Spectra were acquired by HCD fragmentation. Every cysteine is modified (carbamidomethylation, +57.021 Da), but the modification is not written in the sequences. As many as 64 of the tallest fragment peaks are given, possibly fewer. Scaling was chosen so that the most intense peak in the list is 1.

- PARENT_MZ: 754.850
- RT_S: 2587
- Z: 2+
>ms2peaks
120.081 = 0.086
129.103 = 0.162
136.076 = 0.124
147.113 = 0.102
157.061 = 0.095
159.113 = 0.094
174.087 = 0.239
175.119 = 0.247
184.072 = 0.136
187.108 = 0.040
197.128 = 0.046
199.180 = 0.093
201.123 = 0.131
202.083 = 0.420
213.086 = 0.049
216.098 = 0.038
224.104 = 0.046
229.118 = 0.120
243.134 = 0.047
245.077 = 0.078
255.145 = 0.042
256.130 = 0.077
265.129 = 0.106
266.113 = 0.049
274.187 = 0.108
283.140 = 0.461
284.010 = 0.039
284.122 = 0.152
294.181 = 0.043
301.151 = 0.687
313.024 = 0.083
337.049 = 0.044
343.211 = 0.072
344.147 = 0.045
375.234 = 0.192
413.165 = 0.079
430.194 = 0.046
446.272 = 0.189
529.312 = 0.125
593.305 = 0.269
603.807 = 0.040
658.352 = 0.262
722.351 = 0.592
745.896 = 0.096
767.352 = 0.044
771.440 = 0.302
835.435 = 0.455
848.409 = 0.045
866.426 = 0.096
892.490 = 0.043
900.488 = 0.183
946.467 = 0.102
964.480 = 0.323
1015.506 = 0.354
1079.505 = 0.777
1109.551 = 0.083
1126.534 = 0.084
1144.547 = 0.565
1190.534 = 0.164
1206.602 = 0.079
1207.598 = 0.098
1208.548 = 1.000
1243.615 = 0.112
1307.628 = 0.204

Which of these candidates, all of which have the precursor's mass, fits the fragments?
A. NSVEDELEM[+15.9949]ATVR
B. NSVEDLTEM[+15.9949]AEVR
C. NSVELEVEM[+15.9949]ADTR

NSVEDELEM[+15.9949]ATVR, candidate A.

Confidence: 99%
Assignments: 159.11 = internal-SV-CO | 174.09 = a2 | 175.12 = y1 | 184.07 = b2-H2O | 187.11 = internal-SV | 201.12 = internal-TV | 202.08 = b2 | 229.12 = internal-VE | 243.13 = internal-EL | 245.08 = internal-ED | 274.19 = y2 | 283.14 = b3-H2O | 284.12 = b3-NH3 | 301.15 = b3 | 344.15 = internal-VED | 375.23 = y3 | 413.17 = b4-NH3 | 430.19 = b4 | 446.27 = y4 | 529.31 = y5-CH4SO | 593.31 = y5 | 658.35 = y6-CH4SO | 722.35 = y6 | 771.44 = y7-CH4SO | 835.44 = y7 | 946.47 = y8-H2O | 964.48 = y8 | 1015.51 = y9-CH4SO | 1079.51 = y9 | 1144.55 = y10-CH4SO | 1190.53 = y10-H2O | 1208.55 = y10 | 1243.62 = y11-CH4SO